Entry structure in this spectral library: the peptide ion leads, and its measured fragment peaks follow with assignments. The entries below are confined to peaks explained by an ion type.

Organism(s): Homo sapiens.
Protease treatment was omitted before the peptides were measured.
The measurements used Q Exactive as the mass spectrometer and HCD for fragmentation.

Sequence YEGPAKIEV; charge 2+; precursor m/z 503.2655
70.066 | 22 imm(P); 72.081 | 51 imm(V);
84.045 | 7 imm(E-H2O); 84.081 | 18 imm(K-NH3);
86.097 | 80 imm(L/I); 102.055 | 17 imm(E);
118.087 | 19 y1; 127.087 | 4 internal GP-CO;
136.076 | 100 imm(Y); 155.082 | 5 internal GP;
215.139 | 6 internal IE-CO; 226.118 | 5 internal GPA;
229.118 | 17 y2-H2O; 243.133 | 8 internal IE;
265.118 | 78 a2; 293.113 | 39 b2;
297.191 | 8 internal PAK; 328.701 | 4 y6++;
350.134 | 5 b3; 354.213 | 15 internal GPAK;
488.309 | 7 y4; 656.400 | 9 y6;
695.407 | 5 y7-H2O; 713.419 | 47 y7;
741.391 | 4 b7-H2O; 824.447 | 4 y8-H2O;
842.459 | 7 y8; 888.449 | 6 b8
How sure: very strong, 99%

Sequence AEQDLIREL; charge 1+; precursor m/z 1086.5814
86.097 | 22 imm(L/I); 357.176 | 8 internal QDL;
444.176 | 10 b4; 530.330 | 10 y4;
557.258 | 30 b5; 643.413 | 100 y5;
670.342 | 10 b6; 826.444 | 30 b7;
886.500 | 53 y7; 927.495 | 10 a8;
938.453 | 10 b8-NH3; 955.481 | 27 b8;
1068.566 | 15 precursor-H2O; 1069.554 | 22 precursor-NH3
How sure: very strong, 99%

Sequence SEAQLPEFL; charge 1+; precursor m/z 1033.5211
86.097 | 19 imm(L/I); 101.071 | 4 imm(Q);
120.081 | 13 imm(F); 132.102 | 5 y1;
217.082 | 21 b2; 279.170 | 15 y2;
288.119 | 9 b3; 313.185 | 4 internal AQL;
374.171 | 20 internal PEF; 398.169 | 6 b4-H2O;
416.177 | 26 b4; 487.256 | 7 y4-H2O;
501.269 | 8 a5; 505.266 | 100 y4;
511.249 | 8 b5-H2O; 512.234 | 8 b5-NH3;
529.261 | 24 b5; 618.349 | 14 y5;
884.415 | 4 b8-H2O; 902.422 | 9 b8
How sure: very strong, 99%

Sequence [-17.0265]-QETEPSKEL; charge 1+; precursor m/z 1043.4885
84.081 | 8 imm(K-NH3); 295.176 | 6 internal PSK-H2O;
313.187 | 90 internal PSK; 328.151 | 4 internal TEP;
342.130 | 4 b3; 389.239 | 19 y3;
442.229 | 24 internal EPSK; 453.161 | 11 b4-H2O;
471.172 | 10 b4; 555.314 | 9 y5-H2O;
573.325 | 100 y5; 655.258 | 5 b6;
684.354 | 4 y6-H2O; 702.366 | 4 y6;
765.335 | 3 b7-H2O; 783.349 | 3 b7;
803.411 | 8 y7; 894.381 | 16 b8-H2O;
912.395 | 50 b8; 1025.482 | 18 precursor-H2O
How sure: very strong, 99%

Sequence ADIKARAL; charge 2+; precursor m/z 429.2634
84.081 | 13 imm(K-NH3); 86.097 | 100 imm(L/I);
112.087 | 2 imm(R-NH3); 132.102 | 5 y1;
159.076 | 8 a2; 187.071 | 14 b2;
242.187 | 5 internal IK; 271.176 | 4 y5-NH3++;
272.161 | 2 a3; 279.690 | 19 y5++;
300.156 | 3 b3; 328.194 | 3 b6++;
336.231 | 75 y6++; 359.240 | 4 y3;
363.718 | 3 b7++; 393.745 | 18 y7++;
420.262 | 3 precursor-H2O++; 541.349 | 3 y5-NH3;
558.372 | 63 y5; 671.456 | 15 y6;
786.483 | 3 y7
How sure: very strong, 98%